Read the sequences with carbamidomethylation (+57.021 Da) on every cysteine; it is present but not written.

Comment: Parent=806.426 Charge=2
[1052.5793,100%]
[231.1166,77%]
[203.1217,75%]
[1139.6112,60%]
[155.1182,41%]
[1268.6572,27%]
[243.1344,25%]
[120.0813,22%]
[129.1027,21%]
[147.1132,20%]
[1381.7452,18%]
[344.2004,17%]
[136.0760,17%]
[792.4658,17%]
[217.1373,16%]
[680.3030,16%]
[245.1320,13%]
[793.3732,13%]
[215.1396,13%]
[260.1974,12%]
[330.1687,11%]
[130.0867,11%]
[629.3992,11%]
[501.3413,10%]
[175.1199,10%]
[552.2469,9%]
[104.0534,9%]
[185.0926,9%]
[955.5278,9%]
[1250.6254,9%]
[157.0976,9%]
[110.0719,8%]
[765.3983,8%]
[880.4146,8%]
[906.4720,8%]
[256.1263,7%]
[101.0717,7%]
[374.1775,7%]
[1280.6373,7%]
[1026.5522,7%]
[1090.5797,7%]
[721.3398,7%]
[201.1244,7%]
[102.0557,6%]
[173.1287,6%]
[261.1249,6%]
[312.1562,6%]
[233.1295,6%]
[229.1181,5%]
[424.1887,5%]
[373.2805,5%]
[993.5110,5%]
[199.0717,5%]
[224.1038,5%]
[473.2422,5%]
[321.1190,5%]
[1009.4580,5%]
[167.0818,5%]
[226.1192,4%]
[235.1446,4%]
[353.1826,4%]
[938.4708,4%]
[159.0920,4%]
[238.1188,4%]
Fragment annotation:
y1 +K: 147.1132
y2 +I: 260.1974
y3 +L: 373.2805
y4 +Q: 501.3413
y5 +Q: 629.3992
y6 +Y: 792.4658
y7 +Y: 955.5278
y8 +P: 1052.5793
y9 +S: 1139.6112
y10 +E: 1268.6572
y11 +L: 1381.7452
b2 +VM: 231.1166
b3 +L: 344.2004
b4 +E: 473.2422
y1-H2O: 129.1027
y1-NH3: 130.0867
a2: 203.1217
internal-SP-CO: 157.0976
internal-SP-H2O: 167.0818
internal-SP: 185.0926
internal-LE-CO: 215.1396
internal-ML-CO: 217.1373
internal-PY-CO: 233.1295
internal-LE: 243.1344
internal-ML: 245.1320
internal-PY: 261.1249
internal-LES-H2O: 312.1562
internal-LES: 330.1687
internal-MLE: 374.1775
internal-PYY: 424.1887
internal-PYYQ: 552.2469
internal-PYYQQ: 680.3030
Q immonium: 101.0717
E immonium: 102.0557
M immonium: 104.0534
Y immonium: 136.0760
Call: VMLESPYYQQLIK
How sure: confident
Alternatives: none
Modifications: none; Explained intensity: 75%; Protein: Protein kinase, putative (Tb10.70.4100, Q38BR3); Species: Trypanosoma brucei; Measured neutral mass: 1610.837 Da; Order not fixed by the main ion series: V1-M2

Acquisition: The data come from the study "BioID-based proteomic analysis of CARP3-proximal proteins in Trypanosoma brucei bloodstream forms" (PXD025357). The origin of the sample is Trypanosoma brucei. Sample conditions: material: cells; time: bloodstream form. The digesting enzyme was trypsin. Measured on Q Exactive. Charge deconvolution was applied to those fragments whose charge was readable.